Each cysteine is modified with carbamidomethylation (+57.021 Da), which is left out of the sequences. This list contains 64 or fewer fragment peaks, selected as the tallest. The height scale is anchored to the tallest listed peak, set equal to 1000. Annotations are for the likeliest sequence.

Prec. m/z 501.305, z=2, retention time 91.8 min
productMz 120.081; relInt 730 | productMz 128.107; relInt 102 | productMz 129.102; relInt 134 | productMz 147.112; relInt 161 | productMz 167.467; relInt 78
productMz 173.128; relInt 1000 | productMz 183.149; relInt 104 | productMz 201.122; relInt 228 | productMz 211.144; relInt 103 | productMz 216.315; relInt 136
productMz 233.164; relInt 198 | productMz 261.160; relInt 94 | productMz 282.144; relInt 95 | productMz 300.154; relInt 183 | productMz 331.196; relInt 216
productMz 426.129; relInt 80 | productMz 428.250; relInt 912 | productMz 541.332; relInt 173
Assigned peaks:
120.081: Imm-F
129.102: y1-18
147.112: y1
173.128: a2
183.149: int(LP-28)
201.122: b2
211.144: int(LP)
233.164: int(IF-28)
261.160: int(IF)
282.144: int(PPS)
331.196: y3
428.250: y4
541.332: y5
Assignment: SIFILPPSK (confident)
Modifications: none; Chemical formula: C49H80N10O12; Explained intensity: 88%; Protein's organism: Proteus mirabilis; Residues the ladder does not order: S1-I2, F3-I4, P7-S8

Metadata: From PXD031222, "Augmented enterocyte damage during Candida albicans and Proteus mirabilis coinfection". The study covers Candida albicans and Proteus mirabilis HI4320. The sample: strain: HI4320; medium: KBM cell culture medium; treatment: none (unconditioned medium); time: 5 h. Protease used: trypsin. The data come from Q Exactive HF.